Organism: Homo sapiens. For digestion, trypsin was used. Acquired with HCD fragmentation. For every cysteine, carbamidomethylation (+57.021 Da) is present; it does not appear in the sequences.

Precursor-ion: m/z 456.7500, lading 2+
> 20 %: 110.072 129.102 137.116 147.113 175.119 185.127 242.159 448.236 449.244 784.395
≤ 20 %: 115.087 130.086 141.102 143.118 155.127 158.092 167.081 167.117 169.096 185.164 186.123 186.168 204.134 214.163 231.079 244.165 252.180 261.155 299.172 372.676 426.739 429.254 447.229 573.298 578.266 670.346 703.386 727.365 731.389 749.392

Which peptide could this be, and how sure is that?
KGGPPSQGGK (confidence 0.99)

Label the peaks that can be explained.
129.102 [y1-H2O]; 784.395 [y9]; 147.113 [y1]; 448.236 [prec-NH3 2+]; 670.346 [y7]; 130.086 [y1-NH3]; 261.155 [y3]; 573.298 [y6]; 727.365 [y8]; 169.096 [b2-NH3]; 186.123 [b2]; 204.134 [y2]